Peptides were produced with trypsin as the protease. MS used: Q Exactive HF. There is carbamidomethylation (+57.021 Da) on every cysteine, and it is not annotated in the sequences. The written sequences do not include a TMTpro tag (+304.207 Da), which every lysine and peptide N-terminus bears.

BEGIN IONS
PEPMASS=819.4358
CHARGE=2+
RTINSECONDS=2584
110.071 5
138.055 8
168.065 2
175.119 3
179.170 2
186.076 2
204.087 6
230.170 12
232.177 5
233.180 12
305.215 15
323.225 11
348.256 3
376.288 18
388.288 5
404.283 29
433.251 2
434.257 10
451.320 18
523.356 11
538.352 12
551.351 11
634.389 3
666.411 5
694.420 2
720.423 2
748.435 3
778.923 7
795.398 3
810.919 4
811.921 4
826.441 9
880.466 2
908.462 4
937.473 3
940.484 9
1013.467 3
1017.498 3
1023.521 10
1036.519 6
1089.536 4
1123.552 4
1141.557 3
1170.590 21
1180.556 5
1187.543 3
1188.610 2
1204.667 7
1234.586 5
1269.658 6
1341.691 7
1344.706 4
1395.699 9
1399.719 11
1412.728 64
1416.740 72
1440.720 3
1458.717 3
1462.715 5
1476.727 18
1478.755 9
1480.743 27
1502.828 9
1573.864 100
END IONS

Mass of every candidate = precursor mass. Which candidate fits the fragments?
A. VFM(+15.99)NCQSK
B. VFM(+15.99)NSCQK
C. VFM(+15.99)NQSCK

The answer is A.

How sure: 0.99
Ions assigned: 305.215 is intact tag, 376.288 is a1, 404.283 is b1, 451.320 is y1, 523.356 is a2, 538.352 is y2, 551.351 is b2, 634.389 is b3-64, 666.411 is y3, 748.435 is b4-64, 795.398 is b4-17, 810.919 is p-17^2, 826.441 is y4, 908.462 is b5-64, 940.484 is y5, 1023.521 is y6-64, 1036.519 is b6-64, 1123.552 is b7-64, 1170.590 is y7-64, 1187.543 is b7, 1234.586 is y7